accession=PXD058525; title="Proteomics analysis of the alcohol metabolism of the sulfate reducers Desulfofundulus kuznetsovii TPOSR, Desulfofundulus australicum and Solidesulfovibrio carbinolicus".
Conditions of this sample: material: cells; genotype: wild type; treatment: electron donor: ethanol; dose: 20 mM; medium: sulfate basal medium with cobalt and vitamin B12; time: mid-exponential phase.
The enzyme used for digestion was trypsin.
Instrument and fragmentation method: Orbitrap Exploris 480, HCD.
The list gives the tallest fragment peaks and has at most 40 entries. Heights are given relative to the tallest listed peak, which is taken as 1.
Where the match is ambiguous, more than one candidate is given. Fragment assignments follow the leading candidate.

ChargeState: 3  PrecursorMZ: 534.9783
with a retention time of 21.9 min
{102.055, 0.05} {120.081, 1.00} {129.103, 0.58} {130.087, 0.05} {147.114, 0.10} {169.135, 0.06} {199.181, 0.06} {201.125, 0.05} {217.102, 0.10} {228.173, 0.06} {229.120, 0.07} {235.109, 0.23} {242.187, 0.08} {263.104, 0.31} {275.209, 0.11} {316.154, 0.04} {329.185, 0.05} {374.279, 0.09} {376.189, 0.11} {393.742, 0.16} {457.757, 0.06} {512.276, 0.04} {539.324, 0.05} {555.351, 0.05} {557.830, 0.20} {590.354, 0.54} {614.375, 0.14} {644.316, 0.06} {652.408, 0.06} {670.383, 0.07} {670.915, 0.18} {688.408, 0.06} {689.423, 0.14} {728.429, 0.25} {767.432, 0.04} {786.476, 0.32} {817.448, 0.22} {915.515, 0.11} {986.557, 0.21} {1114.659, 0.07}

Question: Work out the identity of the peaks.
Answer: 147.114 -> y1, 275.209 -> y2, 374.279 -> y3, 590.354 -> y5, 689.423 -> y6, 786.476 -> y7, 393.742 -> y7++, 915.515 -> y8, 986.557 -> y9, 1114.659 -> y10, 557.830 -> y10++, 614.375 -> y11++, 670.915 -> y12++, 728.429 -> y13++, 263.104 -> b2, 376.189 -> b3, 688.408 -> b6, 817.448 -> b7, 457.757 -> b8++, 129.103 -> y1-H2O, 130.087 -> y1-NH3, 235.109 -> a2, 201.125 -> DI-CO internal, 228.173 -> VK internal, 229.120 -> DI internal, 242.187 -> LK internal, 316.154 -> VSE internal, 329.185 -> KAE internal, 512.276 -> PVSEV internal, 102.055 -> imm(E), 120.081 -> imm(F)

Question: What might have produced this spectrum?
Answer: FDILKAEPVSEVKK
Est. probability: 0.99

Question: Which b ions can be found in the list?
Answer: b2, b3, b6, b7 and b8.